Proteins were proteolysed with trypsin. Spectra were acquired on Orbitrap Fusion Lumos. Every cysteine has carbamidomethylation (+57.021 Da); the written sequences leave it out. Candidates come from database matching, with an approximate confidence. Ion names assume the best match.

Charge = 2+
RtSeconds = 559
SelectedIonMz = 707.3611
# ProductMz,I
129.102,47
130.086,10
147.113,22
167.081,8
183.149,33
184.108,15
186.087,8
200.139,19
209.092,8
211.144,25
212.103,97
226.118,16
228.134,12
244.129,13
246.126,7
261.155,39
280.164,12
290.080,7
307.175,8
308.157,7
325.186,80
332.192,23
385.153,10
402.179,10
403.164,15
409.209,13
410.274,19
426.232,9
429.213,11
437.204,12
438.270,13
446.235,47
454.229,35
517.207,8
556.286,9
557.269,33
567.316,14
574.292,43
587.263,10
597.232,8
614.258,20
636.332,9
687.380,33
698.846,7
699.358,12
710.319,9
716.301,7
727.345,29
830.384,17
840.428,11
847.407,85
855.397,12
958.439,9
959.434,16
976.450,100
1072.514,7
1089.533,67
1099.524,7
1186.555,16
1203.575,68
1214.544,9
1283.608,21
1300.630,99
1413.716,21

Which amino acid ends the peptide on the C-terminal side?
Lysine, symbol K.

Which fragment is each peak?
ion	m/z
y8	976.450
y11	1300.630
int. PN	212.103
y7	847.407
b3	325.186
y10	1203.575
y9	1089.533
y1-H2O	129.102
y4	446.235
y5	574.292
y2	261.155
int. PNLE	454.229
y5-NH3	557.269
a2	183.149
y6	687.380
b6	727.345
b2	211.144
y3	332.192
y1	147.113
y11-NH3	1283.608
p	1413.716
int. PNLEC	614.258
int. NL-CO	200.139
a4	410.274
y7-NH3	830.384
y10-NH3	1186.555
int. PN-CO	184.108
int. LEC	403.164
b5	567.316
y2-NH3	244.129
b4	438.270
int. NL	228.134
y4-NH3	429.213
b7	840.428
int. LEC-H2O	385.153
y1-NH3	130.086
int. CIQ	402.179
b6-NH3	710.319
y8-H2O	958.439
b3-H2O	307.175
int. NA	186.087
int. NLEC	517.207
b3-NH3	308.157
int. EC	290.080
p-NH3^2+	698.846
y9-NH3	1072.514

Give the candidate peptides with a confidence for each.
LPNLECIQNANK
Chance of being right: 0.99

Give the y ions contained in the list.
y1, y2, y3, y4, y5, y6, y7, y8, y9, y10 and y11.

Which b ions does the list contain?
b2, b3, b4, b5, b6 and b7.